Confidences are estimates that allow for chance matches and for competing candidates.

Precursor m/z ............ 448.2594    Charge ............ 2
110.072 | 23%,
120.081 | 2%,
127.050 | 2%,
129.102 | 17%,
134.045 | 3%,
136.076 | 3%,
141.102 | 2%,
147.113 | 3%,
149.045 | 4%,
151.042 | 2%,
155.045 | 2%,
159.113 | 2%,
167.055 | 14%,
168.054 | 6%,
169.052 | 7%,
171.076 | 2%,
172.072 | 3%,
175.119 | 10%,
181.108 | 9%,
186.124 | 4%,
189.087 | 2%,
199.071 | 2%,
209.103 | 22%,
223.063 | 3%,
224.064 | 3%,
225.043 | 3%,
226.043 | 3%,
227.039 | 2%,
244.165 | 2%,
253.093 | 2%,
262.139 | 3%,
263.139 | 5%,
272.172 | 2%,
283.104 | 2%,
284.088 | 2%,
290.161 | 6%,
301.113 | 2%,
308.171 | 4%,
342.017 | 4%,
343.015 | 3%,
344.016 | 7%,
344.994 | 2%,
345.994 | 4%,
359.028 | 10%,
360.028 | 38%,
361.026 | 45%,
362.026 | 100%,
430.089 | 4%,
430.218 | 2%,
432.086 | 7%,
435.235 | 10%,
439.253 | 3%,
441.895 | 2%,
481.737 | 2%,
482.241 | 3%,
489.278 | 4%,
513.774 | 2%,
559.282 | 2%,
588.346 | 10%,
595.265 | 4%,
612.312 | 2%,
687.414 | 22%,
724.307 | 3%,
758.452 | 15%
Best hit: HAVVAVGSR (0.99)
Mods: none
Chemical formula: C38H66N14O11
Monoisotopic mass: 894.5035 Da
Intensity explained: 26%
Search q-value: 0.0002
Source protein: D-xylose 1-dehydrogenase (NADP(+), D-xylono-1,5-lactone-forming) (A0A0F7SK39)
Organism: Phaffia rhodozyma
Peak identities: 175.119 y1; 489.278 y5; 588.346 y6; 687.414 y7; 758.452 y8; 209.103 b2; 308.171 b3; 290.161 b3-H2O; 181.108 a2; 439.253 precursor-H2O 2+; 110.072 imm H

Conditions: The sample comes from Phaffia rhodozyma. Recorded for this sample: strain: CBS 6938; material: cells; time: 12 h culture; extract: K-ε-GG ubiquitin remnant peptide enrichment. Protease: trypsin. Tandem mass spectra were obtained on Q Exactive HF-X by means of HCD fragmentation.